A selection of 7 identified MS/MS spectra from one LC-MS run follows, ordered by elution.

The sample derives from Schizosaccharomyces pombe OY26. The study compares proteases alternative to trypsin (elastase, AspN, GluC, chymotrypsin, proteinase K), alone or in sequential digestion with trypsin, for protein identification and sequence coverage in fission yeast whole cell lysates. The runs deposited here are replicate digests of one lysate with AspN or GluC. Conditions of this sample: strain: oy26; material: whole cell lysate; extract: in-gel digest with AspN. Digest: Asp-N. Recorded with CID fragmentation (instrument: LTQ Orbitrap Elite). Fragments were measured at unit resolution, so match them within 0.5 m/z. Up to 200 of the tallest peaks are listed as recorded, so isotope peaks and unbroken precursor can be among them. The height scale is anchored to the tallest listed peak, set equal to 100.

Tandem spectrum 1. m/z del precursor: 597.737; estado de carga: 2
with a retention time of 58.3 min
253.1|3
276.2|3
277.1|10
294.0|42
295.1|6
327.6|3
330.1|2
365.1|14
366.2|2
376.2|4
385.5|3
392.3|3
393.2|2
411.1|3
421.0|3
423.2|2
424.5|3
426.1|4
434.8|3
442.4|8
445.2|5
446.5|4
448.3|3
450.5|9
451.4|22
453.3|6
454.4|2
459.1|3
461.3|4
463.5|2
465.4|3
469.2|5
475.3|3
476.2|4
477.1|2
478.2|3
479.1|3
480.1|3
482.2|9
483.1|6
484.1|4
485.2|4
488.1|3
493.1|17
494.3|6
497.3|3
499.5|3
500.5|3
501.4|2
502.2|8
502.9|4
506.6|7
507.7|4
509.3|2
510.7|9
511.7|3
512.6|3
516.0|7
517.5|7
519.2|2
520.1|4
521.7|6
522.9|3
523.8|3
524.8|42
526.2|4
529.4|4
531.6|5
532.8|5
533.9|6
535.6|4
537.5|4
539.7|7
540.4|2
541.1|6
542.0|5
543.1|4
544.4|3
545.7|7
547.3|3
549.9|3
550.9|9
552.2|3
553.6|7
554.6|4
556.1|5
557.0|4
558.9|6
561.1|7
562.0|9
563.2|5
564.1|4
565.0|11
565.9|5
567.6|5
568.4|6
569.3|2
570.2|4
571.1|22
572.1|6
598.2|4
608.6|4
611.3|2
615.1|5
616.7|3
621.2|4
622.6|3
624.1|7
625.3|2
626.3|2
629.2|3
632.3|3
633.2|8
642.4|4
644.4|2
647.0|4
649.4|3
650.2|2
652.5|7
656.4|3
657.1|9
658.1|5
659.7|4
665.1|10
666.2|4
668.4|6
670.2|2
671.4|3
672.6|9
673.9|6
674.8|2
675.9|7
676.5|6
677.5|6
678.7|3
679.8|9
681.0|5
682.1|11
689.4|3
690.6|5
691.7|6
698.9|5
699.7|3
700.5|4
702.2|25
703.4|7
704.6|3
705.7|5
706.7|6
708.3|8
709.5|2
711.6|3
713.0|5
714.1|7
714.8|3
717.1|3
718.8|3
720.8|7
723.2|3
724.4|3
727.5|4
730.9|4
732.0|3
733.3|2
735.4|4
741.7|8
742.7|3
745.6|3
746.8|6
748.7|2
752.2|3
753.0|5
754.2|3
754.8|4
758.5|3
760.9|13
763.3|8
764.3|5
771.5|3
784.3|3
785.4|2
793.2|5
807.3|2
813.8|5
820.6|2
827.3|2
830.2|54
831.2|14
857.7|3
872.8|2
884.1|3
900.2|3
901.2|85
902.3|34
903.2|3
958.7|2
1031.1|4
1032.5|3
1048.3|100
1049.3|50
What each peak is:
* 294.0 = y2 +FQ
* 365.1 = y3 +A
* 493.1 = y4 +Q
* 253.1 = b2 +DH
* 411.1 = b4 +SA
* 571.1 = b5 +C[Carbamidomethyl]
* 702.2 = b6 +M
* 830.2 = b7 +Q
* 901.2 = b8 +A
* 1048.3 = b9 +F
* 524.8 = b9²⁺
* 277.1 = y2-NH3
* 366.2 = y3 13C
* 494.3 = y4 13C
* 572.1 = b5 13C
* 703.4 = b6 13C
* 831.2 = b7 13C
* 902.3 = b8 13C
* 1049.3 = b9 13C
Proposed sequence: DHSAC[Carbamidomethyl]MQAFQ, firm
Chemical formula: C48H71N15O17S2 | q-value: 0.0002

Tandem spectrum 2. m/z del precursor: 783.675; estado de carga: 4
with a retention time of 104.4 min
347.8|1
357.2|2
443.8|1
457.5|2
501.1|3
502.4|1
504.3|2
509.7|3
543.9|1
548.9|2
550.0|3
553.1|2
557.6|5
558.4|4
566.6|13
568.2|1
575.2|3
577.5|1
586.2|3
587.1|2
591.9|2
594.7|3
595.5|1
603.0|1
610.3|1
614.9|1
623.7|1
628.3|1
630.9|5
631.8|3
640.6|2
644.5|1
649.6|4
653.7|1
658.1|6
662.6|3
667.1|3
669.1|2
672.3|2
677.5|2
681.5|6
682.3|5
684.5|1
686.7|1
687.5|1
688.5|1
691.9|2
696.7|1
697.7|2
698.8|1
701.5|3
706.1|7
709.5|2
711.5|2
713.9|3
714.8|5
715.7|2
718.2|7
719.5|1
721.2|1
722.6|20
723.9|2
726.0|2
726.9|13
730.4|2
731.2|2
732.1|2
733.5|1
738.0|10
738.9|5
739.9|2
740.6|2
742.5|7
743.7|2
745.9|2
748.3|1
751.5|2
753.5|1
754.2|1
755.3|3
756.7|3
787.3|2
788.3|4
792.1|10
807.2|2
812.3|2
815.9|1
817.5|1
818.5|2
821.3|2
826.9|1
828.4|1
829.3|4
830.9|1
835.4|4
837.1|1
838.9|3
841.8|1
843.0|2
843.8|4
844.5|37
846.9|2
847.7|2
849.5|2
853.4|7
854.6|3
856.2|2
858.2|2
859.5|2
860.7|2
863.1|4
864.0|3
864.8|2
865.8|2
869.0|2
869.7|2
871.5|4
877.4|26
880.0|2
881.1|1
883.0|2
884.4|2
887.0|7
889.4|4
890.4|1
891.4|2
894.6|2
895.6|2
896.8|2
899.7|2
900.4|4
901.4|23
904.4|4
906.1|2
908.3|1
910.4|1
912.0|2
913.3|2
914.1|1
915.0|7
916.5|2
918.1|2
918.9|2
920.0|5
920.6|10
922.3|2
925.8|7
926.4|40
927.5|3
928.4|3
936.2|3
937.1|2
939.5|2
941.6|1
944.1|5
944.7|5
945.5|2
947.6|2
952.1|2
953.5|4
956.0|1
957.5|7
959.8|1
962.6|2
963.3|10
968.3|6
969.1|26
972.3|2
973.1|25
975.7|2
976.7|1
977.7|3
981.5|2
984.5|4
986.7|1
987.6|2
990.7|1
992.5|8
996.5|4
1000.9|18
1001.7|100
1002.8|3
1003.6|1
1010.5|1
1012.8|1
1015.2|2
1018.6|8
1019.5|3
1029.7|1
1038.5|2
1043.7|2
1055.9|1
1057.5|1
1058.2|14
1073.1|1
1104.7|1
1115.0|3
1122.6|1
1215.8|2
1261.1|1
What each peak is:
* 889.4 = y7
* 357.2 = b3 +DIQ
* 504.3 = b4 +F
* 575.2 = b5 +A
* 904.4 = b8 +KNS
* 1018.6 = b9 +N
* 566.6 = b10²⁺ +L
* 890.4 = y7 13C
* 1019.5 = b9 13C
Proposed sequence: DIQFAKNSNLGGSLLVLTGVSKEEEILEK, firm
Chemical formula: C138H231N35O47 | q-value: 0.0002

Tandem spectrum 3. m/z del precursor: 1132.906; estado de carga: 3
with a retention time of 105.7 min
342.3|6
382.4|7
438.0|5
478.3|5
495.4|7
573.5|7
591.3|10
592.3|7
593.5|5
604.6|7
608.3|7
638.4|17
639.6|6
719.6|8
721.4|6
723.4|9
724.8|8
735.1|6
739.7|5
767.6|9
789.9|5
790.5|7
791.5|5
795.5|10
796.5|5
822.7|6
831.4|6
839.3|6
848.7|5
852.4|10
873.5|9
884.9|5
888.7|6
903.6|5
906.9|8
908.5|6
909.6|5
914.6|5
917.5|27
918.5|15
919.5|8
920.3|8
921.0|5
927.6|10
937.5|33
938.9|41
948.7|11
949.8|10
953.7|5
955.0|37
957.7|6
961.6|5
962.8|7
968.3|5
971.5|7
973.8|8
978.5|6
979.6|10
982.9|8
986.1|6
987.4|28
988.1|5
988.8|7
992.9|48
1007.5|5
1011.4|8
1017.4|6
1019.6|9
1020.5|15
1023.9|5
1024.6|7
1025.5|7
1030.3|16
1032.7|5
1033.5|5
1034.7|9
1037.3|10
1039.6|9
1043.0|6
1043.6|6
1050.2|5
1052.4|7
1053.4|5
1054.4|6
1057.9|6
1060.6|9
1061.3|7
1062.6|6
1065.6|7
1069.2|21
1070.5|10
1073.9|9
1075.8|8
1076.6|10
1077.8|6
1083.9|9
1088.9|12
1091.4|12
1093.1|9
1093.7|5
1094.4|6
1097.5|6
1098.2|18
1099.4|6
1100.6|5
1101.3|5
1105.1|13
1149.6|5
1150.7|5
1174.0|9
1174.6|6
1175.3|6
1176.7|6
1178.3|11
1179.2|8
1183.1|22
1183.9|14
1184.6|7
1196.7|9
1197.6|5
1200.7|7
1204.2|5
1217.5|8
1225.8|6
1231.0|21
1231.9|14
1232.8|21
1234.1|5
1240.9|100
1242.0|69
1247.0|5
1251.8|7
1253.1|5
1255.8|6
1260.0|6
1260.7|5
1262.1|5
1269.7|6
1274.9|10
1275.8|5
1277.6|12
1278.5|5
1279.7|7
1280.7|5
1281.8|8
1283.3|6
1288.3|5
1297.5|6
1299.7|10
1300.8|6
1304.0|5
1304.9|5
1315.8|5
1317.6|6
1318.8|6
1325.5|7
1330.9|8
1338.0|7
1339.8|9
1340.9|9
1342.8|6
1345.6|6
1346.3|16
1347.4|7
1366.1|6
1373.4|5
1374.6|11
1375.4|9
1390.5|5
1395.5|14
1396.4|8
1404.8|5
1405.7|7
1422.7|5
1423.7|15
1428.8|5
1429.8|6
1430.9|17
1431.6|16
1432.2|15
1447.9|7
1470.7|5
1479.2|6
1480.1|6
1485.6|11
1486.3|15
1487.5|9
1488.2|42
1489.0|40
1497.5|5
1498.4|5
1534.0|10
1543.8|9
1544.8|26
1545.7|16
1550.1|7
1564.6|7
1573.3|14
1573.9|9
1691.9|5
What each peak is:
* 917.5 = y9
* 1423.7 = y13
* 1231.0 = y22²⁺
* 1339.8 = y24²⁺ +AF
* 1485.6 = y26²⁺ +YQ
* 591.3 = b5
* 790.5 = b7 +QA
* 937.5 = b8 +F
* 1034.7 = b9 +P
* 1277.6 = b11 +NE
* 767.6 = b13²⁺ +KK
* 873.5 = b15²⁺ +PD
* 1069.2 = b18²⁺ +EVY
* 1183.1 = b20²⁺ +VE
* 1240.9 = b21²⁺ +D
* 1374.6 = b24²⁺ +PLG
* 1431.6 = b25²⁺ +N
* 1488.2 = b26²⁺ +L
* 1544.8 = b27²⁺ +I
* 1098.2 = b29³⁺ +GF
* 987.4 = b17²⁺ or y18-H2O²⁺
* 918.5 = y9 13C
* 1278.5 = b11 13C
Proposed sequence: DAIKYQAFPNEKKPDEVYVEDPLGNLIGFS, firm
Chemical formula: C156H234N36O49 | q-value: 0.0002

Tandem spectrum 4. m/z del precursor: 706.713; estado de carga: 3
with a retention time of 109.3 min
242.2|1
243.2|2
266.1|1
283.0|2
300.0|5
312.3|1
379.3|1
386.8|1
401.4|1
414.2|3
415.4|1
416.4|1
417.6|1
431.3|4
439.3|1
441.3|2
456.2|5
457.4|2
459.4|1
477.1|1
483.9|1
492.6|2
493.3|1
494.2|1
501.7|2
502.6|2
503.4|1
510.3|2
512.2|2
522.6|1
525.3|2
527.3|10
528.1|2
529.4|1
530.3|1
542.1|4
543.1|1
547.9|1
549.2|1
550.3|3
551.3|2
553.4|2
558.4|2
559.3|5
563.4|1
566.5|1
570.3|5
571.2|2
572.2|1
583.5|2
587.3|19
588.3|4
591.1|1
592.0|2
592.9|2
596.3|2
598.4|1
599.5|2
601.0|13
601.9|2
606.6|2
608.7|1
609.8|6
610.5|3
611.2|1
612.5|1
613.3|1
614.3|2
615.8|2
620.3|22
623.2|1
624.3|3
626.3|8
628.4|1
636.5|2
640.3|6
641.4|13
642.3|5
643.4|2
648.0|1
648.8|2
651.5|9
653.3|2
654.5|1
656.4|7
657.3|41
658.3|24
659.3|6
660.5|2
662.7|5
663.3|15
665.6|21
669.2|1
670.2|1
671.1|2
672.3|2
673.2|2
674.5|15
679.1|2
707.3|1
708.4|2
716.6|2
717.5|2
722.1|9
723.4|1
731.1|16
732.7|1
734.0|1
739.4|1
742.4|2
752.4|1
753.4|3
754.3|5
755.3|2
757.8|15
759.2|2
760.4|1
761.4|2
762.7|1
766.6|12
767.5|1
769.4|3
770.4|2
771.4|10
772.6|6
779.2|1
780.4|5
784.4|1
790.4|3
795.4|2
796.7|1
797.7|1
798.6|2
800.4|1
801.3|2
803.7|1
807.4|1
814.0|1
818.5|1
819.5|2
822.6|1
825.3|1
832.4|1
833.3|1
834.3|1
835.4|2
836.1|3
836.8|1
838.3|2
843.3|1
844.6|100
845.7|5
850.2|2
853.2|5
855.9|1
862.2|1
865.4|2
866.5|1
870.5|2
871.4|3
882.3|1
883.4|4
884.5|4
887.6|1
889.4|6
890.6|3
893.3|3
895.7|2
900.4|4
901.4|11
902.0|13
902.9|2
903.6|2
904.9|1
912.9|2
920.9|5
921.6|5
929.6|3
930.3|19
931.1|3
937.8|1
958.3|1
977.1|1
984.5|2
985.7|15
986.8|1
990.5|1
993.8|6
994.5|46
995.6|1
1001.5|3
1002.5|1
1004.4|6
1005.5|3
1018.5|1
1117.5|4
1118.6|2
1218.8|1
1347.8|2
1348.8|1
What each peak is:
* 431.3 = y4
* 587.3 = y5 +R
* 771.4 = y7 +LA
* 900.4 = y8 +E
* 1001.5 = y9 +T
* 853.2 = y15²⁺
* 542.1 = b5
* 790.4 = b7 +FT
* 889.4 = b8 +V
* 1004.4 = b9 +D
* 1117.5 = b10 +L
* 559.3 = b10²⁺
* 609.8 = b11²⁺ +T
* 1347.8 = b12 +E
* 674.5 = b12²⁺
* 731.1 = b13²⁺ +L
* 766.6 = b14²⁺ +A
* 844.6 = b15²⁺ +R
* 930.3 = b17²⁺ +NG
* 620.3 = b17³⁺
* 994.5 = b18²⁺ +Q
* 663.3 = b18³⁺
* 640.3 = y6-H2O
* 641.4 = y6-NH3
* 753.4 = y7-H2O
* 871.4 = b8-H2O
* 722.1 = b13-H2O²⁺
* 601.0 = b11-H2O²⁺ or y16-H2O³⁺
* 657.3 = b18-H2O³⁺ or b18-NH3³⁺
* 757.8 = b14-H2O²⁺ or b14-NH3²⁺
* 543.1 = b5 13C
* 588.3 = y5 13C
* 642.3 = y6-NH3 13C
* 772.6 = y7 13C
* 890.6 = b8 13C
* 1002.5 = y9 13C
* 1005.5 = b9 13C
* 1118.6 = b10 13C
* 1348.8 = b12 13C
Proposed sequence: DALNKFTVDLTELARNGQL, firm
Chemical formula: C92H152N26O31 | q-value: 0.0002

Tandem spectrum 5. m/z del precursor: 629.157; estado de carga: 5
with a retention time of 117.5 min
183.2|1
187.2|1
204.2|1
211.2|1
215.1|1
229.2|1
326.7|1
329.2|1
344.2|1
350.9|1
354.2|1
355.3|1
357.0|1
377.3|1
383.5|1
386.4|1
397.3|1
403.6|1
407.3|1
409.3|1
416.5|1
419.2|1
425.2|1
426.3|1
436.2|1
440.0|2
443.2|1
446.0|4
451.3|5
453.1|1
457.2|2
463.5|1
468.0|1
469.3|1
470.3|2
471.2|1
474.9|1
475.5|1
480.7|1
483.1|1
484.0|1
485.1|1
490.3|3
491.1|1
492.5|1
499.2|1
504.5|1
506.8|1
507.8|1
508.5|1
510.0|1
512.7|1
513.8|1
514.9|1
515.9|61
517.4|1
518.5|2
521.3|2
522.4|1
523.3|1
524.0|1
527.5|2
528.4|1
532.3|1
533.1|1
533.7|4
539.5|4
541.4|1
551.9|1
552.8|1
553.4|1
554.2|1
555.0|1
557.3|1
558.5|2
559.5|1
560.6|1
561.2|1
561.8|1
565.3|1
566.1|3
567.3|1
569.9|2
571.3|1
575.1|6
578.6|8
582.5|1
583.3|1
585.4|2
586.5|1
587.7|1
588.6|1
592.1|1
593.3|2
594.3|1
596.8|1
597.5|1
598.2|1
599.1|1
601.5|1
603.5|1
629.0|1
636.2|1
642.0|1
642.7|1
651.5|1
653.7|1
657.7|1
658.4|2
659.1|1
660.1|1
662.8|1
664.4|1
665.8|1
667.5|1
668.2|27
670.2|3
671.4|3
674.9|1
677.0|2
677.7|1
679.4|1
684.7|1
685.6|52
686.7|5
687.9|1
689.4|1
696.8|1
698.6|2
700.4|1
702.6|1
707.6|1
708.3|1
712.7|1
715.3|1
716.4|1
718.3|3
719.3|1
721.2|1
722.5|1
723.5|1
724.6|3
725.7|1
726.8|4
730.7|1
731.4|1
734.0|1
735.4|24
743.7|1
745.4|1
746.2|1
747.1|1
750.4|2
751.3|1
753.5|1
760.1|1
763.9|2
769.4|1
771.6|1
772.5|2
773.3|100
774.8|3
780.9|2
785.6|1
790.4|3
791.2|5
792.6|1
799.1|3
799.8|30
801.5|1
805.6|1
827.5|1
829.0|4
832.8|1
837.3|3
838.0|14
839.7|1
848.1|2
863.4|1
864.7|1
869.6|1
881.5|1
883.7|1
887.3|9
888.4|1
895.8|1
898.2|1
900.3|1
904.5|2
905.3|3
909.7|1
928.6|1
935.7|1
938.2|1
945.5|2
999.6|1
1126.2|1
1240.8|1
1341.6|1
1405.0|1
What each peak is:
* 575.1 = y11²⁺
* 668.2 = y12²⁺ +W
* 724.6 = y13²⁺ +I
* 773.3 = y14²⁺ +P
* 515.9 = y14³⁺
* 887.3 = y16²⁺ +VE
* 578.6 = b11²⁺
* 685.6 = b13²⁺ +VD
* 735.4 = b14²⁺ +V
* 799.8 = b15²⁺ +E
* 904.5 = b17²⁺ +PI
* 790.4 = b15-H2O²⁺
Proposed sequence: DKLLSLTKAANVDVEPIWATIFAKALEGK, good
Chemical formula: C145H237N35O42 | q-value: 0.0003

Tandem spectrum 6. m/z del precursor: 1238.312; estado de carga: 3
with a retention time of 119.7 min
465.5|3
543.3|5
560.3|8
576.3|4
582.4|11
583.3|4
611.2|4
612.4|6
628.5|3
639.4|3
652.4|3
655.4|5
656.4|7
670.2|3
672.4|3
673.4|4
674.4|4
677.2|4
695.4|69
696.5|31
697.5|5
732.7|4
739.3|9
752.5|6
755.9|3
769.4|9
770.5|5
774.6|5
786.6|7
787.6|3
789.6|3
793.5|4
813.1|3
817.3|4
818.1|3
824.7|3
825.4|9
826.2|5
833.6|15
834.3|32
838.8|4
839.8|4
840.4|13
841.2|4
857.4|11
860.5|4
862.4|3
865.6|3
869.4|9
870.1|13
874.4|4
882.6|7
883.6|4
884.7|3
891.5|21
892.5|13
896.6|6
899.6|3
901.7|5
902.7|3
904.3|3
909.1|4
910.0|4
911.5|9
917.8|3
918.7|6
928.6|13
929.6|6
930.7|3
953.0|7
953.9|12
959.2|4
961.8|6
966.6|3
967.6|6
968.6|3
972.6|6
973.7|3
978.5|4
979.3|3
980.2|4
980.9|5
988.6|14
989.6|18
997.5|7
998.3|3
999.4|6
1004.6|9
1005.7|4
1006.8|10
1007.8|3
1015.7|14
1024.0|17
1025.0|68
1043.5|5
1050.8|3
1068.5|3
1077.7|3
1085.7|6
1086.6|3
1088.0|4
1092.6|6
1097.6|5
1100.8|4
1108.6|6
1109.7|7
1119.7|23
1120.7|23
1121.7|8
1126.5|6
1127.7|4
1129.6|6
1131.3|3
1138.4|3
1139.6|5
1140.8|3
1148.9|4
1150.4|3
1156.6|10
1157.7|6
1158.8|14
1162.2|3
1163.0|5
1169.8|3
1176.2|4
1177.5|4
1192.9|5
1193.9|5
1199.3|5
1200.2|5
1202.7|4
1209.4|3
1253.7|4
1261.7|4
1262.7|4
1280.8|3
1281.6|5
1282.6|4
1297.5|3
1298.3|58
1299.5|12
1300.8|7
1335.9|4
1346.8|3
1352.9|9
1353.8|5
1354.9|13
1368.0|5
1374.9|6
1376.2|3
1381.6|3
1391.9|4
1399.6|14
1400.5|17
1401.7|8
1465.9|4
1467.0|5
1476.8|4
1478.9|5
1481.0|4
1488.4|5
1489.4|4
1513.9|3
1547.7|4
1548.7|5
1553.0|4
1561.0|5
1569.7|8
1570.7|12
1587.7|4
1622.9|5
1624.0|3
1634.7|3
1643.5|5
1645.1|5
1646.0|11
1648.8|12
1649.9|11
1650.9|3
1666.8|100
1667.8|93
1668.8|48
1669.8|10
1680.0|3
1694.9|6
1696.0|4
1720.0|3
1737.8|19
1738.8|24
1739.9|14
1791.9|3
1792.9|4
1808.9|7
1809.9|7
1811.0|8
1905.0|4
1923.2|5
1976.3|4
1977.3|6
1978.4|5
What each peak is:
* 576.3 = y5
* 739.3 = y6 +Y
* 997.5 = y8 +EE
* 1126.5 = y9 +E
* 1399.6 = y12 +TAT
* 1569.7 = y14 +GL
* 1666.8 = y15 +P
* 834.3 = y15²⁺
* 1737.8 = y16 +A
* 869.4 = y16²⁺
* 1808.9 = y17 +A
* 1156.6 = y21²⁺
* 1119.7 = b11
* 560.3 = b11²⁺
* 840.4 = b16²⁺
* 1024.0 = b20²⁺
* 1381.6 = y12-H2O
* 1648.8 = y15-H2O
* 989.6 = b10-NH3
* 988.6 = b19²⁺ or b10-H2O
* 998.3 = y8 13C
* 1127.7 = y9 13C
* 1649.9 = y15-H2O 13C
* 1667.8 = y15 13C
* 1738.8 = y16 13C
* 1809.9 = y17 13C
Proposed sequence: DLPVPGSKIVIPANNYLLAAPGLTATEEEYFTHAT, good
Chemical formula: C170H262N40O53 | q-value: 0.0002

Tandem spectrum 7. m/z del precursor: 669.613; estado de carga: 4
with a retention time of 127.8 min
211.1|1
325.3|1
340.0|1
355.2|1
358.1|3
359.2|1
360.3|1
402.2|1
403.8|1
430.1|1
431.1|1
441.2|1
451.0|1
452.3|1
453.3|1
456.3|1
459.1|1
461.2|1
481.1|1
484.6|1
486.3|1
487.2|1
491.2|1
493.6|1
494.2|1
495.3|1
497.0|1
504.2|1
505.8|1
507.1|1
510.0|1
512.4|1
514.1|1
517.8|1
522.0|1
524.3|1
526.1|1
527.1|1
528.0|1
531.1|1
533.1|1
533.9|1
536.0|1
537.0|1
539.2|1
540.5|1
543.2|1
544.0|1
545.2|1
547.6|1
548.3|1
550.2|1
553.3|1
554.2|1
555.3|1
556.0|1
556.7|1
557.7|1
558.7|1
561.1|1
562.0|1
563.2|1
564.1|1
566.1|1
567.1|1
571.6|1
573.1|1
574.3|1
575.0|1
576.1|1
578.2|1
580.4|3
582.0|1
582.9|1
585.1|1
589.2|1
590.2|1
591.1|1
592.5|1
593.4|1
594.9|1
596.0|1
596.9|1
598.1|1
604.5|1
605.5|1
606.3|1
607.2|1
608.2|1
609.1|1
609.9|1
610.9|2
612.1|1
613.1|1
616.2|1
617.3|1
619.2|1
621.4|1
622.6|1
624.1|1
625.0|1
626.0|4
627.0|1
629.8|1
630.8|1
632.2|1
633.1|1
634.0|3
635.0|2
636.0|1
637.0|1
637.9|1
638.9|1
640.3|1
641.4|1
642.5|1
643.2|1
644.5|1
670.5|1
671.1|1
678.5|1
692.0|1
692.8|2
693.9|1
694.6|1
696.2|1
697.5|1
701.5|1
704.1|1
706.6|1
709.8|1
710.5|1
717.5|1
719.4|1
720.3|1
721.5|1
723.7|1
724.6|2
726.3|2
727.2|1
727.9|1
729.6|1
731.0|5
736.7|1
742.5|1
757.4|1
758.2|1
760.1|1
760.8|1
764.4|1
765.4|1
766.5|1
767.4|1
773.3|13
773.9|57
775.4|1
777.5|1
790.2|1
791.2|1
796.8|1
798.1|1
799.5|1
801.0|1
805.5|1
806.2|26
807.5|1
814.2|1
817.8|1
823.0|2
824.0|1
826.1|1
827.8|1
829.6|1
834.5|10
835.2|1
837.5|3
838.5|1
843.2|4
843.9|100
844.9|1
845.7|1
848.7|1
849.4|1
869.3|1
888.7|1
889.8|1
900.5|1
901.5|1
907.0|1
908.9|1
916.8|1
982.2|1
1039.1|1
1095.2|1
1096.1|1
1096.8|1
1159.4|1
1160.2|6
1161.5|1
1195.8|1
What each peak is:
* 358.1 = y3 +PIE
* 843.2 = y7
* 773.9 = b20³⁺
* 806.2 = b21³⁺ +P
* 843.9 = b22³⁺ +I
* 359.2 = y3 13C
Proposed sequence: DDLFIKAIQRTVLMMGSRIEPIE, good
Chemical formula: C118H199N31O35S2 | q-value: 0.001